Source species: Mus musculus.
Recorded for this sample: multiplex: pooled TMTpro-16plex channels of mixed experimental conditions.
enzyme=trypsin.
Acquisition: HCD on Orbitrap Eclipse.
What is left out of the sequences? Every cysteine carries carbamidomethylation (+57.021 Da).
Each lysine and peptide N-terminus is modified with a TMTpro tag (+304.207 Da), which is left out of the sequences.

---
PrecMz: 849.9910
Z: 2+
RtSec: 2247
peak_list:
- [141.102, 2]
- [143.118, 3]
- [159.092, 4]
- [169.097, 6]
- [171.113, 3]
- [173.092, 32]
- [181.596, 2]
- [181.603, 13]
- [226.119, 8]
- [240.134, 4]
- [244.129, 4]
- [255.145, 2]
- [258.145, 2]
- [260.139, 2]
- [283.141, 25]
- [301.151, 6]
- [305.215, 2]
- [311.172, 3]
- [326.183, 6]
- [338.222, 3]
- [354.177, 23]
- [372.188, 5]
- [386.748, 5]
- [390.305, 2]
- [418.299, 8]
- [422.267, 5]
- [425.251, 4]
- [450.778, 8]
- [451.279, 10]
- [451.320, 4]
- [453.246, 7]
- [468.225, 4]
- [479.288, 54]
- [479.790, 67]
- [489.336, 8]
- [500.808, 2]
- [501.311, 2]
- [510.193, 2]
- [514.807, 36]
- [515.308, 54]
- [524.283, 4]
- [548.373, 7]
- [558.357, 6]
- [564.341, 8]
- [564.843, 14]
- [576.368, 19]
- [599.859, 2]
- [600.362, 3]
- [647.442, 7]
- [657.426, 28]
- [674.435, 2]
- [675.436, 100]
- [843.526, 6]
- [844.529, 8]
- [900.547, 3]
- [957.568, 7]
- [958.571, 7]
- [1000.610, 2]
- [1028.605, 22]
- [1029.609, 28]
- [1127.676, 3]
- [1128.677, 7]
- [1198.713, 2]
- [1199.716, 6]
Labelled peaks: 173.092 [y2+]; 226.119 [y3-H2O+]; 240.134 [int. AAP]; 244.129 [y3+]; 258.145 [int. ASV]; 283.141 [int. PAGG]; 305.215 [cleaved tag]; 354.177 [int. PAGGA]; 390.305 [a1+]; 418.299 [b1+]; 453.246 [int. PAGGAV]; 489.336 [b2+]; 548.373 [a3+]; 558.357 [b3-H2O+]; 576.368 [b3+]; 647.442 [a4+]; 657.426 [b4-H2O+]; 675.436 [b4+]; 843.526 [b6+]; 900.547 [b7+]; 957.568 [b8+]; 958.571 [b8+ isotope]; 1000.610 [a9+]; 1028.605 [b9+]; 1029.609 [b9+ isotope]; 1127.676 [b10+]; 1198.713 [b11+]
Candidate sequences: {"LASVPAGGAVAVSAAPG": "99%"}
Formula: C69[13C]7H128N18[15N]2O23
Calculated mass: 1697.9637 Da
Mass error: +2.2 ppm
Matched intensity: 50%
Backbone bonds with an ion: 12 of 16
Observed mass: 1697.967 Da
Specificity: one end was not made by the enzyme
Residues whose order the peaks leave open: P5-A6, V12-A14, P16-G17